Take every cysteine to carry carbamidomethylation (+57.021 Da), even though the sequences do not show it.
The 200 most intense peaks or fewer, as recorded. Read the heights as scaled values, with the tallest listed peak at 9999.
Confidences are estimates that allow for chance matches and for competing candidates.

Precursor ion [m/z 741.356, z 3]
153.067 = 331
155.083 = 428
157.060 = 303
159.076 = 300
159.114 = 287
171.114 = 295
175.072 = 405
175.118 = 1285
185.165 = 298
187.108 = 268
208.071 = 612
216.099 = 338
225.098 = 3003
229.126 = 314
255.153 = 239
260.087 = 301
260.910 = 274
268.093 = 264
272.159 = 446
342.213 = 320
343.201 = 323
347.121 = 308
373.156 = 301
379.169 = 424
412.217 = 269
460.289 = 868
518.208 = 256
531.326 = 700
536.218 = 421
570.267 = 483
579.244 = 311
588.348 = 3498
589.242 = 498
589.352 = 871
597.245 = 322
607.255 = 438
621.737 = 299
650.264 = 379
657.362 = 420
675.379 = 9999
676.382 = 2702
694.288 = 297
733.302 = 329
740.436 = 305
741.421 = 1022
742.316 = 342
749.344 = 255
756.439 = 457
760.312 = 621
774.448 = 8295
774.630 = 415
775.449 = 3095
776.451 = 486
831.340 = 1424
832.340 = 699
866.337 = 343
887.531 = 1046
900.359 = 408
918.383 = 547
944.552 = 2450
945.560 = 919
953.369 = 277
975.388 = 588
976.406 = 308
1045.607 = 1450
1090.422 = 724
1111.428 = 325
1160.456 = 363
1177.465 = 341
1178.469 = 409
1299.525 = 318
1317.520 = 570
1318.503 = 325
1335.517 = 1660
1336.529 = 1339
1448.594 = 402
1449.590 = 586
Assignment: SHPGMSYASGN[+0.9840]STGIVSGATLAR - 98%
Mods: deamidation on N11
Formula: C92H148N28O34S
Calculated monoisotopic mass: 2221.0433 Da
Organism: Cupriavidus metallidurans
Neutral mass: 2221.046 Da
Peaks accounted for: y1 175.118 | y4 460.289 | y5 531.326 | y6 588.348 | y7 675.379 | y8 774.448 | y9 887.531 | y10 944.552 | y11 1045.607 | b2 225.098 | b4 379.169 | b6 597.245 | b7 760.312 | b8 831.340 | b9 918.383 | b10 975.388 | b11 1090.422 | b12 1177.465 | b12^2 589.242 | b14 1335.517 | b15 1448.594 | y2-NH3 229.126 | y3-NH3 342.213 | y7-H2O 657.362 | y8-H2O 756.439 | b6-H2O 579.244 | b9-H2O 900.359 | b14-H2O 1317.520 | b14-NH3 1318.503 | PG internal 155.083 | AS internal 159.076 | VS-CO internal 159.114 | GI internal 171.114 | VS internal 187.108 | ASG internal 216.099 | SGN[+0.9840] internal 260.087 | TGI internal 272.159 | SGN[+0.9840]S internal 347.121 | PGMS internal 373.156 | PGMSY internal 536.218 | PGMSYA internal 607.255 | y6 M+1 589.352 | y7 M+1 676.382 | y8 M+1 775.449 | y8 M+2 776.451 | b8 M+1 832.340 | y10 M+1 945.560 | b12 M+1 1178.469 | b14 M+1 1336.529 | b15 M+1 1449.590

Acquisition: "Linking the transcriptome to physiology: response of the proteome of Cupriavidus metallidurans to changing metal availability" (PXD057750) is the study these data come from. Species of origin: Cupriavidus metallidurans CH34. Sample details: medium: Tris-buffered mineral salt medium with sodium gluconate. Proteins were proteolysed with trypsin. MS instrument: Orbitrap Exploris 480 | fragmentation: HCD.